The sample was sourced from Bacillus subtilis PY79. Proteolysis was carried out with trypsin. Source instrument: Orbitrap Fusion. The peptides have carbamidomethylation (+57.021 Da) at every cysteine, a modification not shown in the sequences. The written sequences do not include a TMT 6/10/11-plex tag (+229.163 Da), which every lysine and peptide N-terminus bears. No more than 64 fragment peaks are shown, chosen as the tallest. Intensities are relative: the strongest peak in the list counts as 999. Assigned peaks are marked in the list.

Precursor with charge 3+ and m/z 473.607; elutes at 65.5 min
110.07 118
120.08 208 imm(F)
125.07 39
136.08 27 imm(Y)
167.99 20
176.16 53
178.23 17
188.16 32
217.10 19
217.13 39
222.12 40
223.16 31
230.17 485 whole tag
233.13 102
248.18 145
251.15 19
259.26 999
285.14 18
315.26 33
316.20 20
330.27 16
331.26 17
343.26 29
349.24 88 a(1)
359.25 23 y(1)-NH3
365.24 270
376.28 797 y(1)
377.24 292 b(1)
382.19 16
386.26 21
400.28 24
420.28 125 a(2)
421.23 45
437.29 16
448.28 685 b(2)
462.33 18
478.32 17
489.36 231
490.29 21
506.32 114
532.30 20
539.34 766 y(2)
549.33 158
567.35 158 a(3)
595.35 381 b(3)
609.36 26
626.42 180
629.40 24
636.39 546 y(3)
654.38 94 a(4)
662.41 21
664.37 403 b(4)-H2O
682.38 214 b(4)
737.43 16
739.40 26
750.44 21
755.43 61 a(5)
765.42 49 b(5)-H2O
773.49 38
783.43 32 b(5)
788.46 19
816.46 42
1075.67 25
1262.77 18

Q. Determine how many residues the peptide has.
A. Number of residues: 8.

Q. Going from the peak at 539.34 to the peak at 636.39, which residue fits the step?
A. The peaks are 97.05 apart, matching proline (P) with residue mass 97.05.

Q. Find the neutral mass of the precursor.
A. Subtract 1.00728 from the m/z and multiply the result by 3: 1417.799 Da.

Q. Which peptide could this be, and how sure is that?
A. FAFSTPYK (prob. 99%)

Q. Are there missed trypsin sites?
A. None.

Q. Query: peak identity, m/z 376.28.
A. The peak at m/z 376.28 belongs to y(1), i.e. the last residue (K), charge 1+.

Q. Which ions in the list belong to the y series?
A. y1, y2 and y3.